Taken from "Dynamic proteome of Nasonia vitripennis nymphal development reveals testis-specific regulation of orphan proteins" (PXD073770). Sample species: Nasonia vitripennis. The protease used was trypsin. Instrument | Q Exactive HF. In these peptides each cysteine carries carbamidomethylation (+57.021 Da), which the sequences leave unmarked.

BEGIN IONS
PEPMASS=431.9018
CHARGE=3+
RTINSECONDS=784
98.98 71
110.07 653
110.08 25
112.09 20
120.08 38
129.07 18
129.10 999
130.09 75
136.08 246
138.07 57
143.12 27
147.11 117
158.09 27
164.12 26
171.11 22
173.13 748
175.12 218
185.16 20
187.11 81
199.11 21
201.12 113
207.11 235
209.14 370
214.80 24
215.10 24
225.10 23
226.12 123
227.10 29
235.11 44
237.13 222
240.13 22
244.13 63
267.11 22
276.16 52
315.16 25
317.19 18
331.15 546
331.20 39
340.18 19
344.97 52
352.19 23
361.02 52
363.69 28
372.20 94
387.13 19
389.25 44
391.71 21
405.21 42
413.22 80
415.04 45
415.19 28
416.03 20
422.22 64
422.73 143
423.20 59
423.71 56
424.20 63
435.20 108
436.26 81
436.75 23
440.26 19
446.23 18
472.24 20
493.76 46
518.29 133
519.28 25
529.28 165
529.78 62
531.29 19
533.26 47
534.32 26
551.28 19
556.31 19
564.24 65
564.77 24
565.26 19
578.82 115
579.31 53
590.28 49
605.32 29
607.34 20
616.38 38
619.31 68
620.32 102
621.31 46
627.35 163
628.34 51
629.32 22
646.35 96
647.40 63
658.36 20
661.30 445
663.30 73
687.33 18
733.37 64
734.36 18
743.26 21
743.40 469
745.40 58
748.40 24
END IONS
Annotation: H immonium (110.07) | R-NH3 immonium (112.09) | y(1)-NH3 (158.09) | y(1) (175.12) | a(2) (209.14) | b(2) (237.13) | y(2) (276.16) | y(5)-NH3++ (315.16) | y(6)-NH3++ (363.69) | y(6)++ (372.20) | y(3) (389.25) | b(4) (423.20) | y(7)++ (436.26) | internal QEIT (472.24) | y(8)++ (493.76) | y(4) (518.29) | y(9)++ (529.28) | b(5) (551.28) | y(10)++ (578.82) | y(5)-H2O (628.34) | y(5)-NH3 (629.32) | y(5) (646.35) | y(6) (743.40)
Rank 1: HVADKPQEITR (firm)
Calculated monoisotopic mass: 1292.6837 Da
Precursor error: -0.1 ppm
Explained intensity: 32%
Bond coverage: 10 of 10
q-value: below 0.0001
Stretches of unproven order: none